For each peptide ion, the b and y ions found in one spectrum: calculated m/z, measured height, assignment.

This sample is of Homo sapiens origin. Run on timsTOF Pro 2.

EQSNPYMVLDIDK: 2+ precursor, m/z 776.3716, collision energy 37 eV
258.108[0.33] b2
375.224[0.24] y3
459.183[1.00] b4
603.335[0.58] y5
702.403[0.21] y6
833.444[0.36] y7
996.507[0.42] y8
1093.560[0.28] y9
1294.635[0.23] y11

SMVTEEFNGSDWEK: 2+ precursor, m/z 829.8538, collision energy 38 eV
219.080[0.35] b2
276.155[0.67] y2
318.148[1.00] b3
419.196[0.31] b4
462.235[0.19] y3
548.238[0.16] b5
577.262[0.57] y4
664.294[0.16] y5
677.281[0.39] b6
721.315[0.84] y6
824.349[0.38] b7
835.358[0.55] y7
938.392[0.14] b8
982.427[0.46] y8
995.414[0.05] b9
1082.446[0.14] b10
1111.469[0.78] y9
1197.473[0.14] b11
1240.512[0.44] y10
1341.559[0.41] y11
1440.628[0.21] y12
1512.595[0.22] b13

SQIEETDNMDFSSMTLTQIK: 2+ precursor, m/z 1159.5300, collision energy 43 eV
388.255[0.72] y3
489.303[0.79] y4
688.315[1.00] b6
703.435[0.67] y6
917.385[0.73] b8
921.507[0.57] y8
1048.425[0.36] b9
1270.635[0.12] y11
1515.718[0.62] y13

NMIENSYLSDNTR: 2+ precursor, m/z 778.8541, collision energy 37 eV
246.091[0.45] b2
359.175[0.87] b3
390.210[0.97] y3
488.217[0.53] b4
505.237[0.79] y4
592.269[0.73] y5
602.260[0.49] b5
705.353[1.00] y6
868.416[0.31] y7
955.448[0.42] y8
965.440[0.52] b8
1052.472[0.43] b9
1069.491[0.55] y9
1198.533[0.79] y10
1281.542[0.34] b11
1311.618[0.23] y11

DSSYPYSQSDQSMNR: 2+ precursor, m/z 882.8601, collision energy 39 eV
290.098[0.40] b3
420.202[0.49] y3
453.162[0.40] b4
507.234[0.45] y4
550.214[0.29] b5
635.293[0.47] y5
713.278[0.32] b6
750.320[0.37] y6
800.310[0.14] b7
837.352[0.40] y7
928.368[0.35] b8
965.411[0.45] y8
1052.443[0.22] y9
1215.506[0.31] y10
1258.486[0.25] b11
1312.559[1.00] y11
1345.518[0.25] b12

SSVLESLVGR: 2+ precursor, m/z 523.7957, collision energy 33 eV
387.224[0.44] b4
444.293[0.34] y4
516.266[0.13] b5
531.325[1.00] y5
660.367[0.80] y6
773.452[0.45] y7
872.520[0.45] y8
959.552[0.13] y9

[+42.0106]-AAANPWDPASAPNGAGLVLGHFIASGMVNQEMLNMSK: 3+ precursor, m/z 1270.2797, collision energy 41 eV
256.129[0.86] b3
370.172[0.60] b4
467.225[1.00] b5
592.312[0.86] y5
768.331[0.92] b7
865.384[0.46] b8
936.421[0.75] b9
1079.029[0.15] b22 2+
1305.586[0.64] b13
1521.254[0.82] y30 2+

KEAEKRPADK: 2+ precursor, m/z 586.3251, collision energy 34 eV
258.145[0.43] b2
586.320[0.86] b5
586.331[1.00] y5
714.426[0.62] y6
914.505[0.70] y8
1025.537[0.28] b9
1043.548[0.24] y9

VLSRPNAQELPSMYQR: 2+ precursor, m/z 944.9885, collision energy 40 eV
781.366[0.30] y6
894.450[0.49] y7
995.527[1.00] b9
1023.493[0.26] y8
1108.611[0.32] b10